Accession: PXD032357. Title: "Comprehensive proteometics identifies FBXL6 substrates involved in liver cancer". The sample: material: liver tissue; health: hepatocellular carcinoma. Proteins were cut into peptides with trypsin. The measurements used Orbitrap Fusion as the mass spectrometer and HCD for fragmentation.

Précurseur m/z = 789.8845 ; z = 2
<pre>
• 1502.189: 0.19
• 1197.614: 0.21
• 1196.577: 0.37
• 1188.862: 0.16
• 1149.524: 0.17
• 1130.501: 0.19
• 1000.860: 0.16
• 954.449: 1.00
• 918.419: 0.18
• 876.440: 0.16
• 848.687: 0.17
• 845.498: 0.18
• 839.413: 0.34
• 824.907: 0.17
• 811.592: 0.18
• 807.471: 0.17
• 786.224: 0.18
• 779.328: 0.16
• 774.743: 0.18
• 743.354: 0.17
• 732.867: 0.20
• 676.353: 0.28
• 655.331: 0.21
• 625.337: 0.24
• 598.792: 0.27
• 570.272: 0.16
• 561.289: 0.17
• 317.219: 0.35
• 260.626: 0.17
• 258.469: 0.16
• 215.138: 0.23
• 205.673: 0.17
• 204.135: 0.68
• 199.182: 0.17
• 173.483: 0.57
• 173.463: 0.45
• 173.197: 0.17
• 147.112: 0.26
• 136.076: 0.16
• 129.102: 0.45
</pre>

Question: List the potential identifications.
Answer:
#1 (-17.03)-QASLK(+114.04)DYEETIGK: very strong, 99%

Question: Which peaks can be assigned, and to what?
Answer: 129.102 [y1-H2O] | 136.076 [imm(Y)] | 147.112 [y1] | 204.135 [y2] | 215.138 [internal TI] | 317.219 [y3] | 598.792 [y9²⁺] | 625.337 [b5] | 655.331 [y10²⁺] | 676.353 [y6] | 839.413 [y7] | 954.449 [y8] | 1196.577 [y9]

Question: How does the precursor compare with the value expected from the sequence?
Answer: Calculation gives m/z 789.8859, hence an error of -1.8 ppm.